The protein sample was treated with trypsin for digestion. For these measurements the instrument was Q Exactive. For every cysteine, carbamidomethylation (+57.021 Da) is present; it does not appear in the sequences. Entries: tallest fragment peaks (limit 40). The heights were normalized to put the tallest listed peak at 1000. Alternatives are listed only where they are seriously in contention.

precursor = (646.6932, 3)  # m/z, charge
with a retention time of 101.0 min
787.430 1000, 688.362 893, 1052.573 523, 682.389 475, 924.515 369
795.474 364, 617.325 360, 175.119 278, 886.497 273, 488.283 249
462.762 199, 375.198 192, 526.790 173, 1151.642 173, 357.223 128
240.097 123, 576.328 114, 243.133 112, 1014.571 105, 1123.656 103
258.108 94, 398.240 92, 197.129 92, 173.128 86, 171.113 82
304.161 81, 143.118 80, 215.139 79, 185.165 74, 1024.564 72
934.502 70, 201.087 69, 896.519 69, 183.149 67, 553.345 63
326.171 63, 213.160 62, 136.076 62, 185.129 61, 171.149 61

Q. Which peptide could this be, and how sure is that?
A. SLRPVELEQVVAELAER (confident, 99%)

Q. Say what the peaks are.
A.
| m/z | ion |
|---|---|
| 143.118 | internal-VA-CO |
| 171.113 | internal-VA |
| 173.128 | a2 |
| 175.119 | y1 |
| 185.129 | internal-LA |
| 197.129 | internal-PV |
| 201.087 | internal-AE |
| 215.139 | internal-EL-CO |
| 240.097 | internal-EQ-H2O |
| 243.133 | internal-EL |
| 258.108 | internal-EQ |
| 304.161 | y2 |
| 326.171 | internal-PVE |
| 357.223 | b3 |
| 375.198 | y3 |
| 398.240 | b7^2 |
| 462.762 | b8^2 |
| 488.283 | y4 |
| 526.790 | b9^2 |
| 553.345 | b5 |
| 576.328 | b10^2 |
| 617.325 | y5 |
| 682.389 | b6 |
| 688.362 | y6 |
| 787.430 | y7 |
| 795.474 | b7 |
| 886.497 | y8 |
| 896.519 | a8 |
| 924.515 | b8 |
| 1052.573 | b9 |
| 1151.642 | b10 |

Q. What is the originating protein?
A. Fibronectin-binding protein (MXAN_6301, Q1CYU7), residues 2 to 18.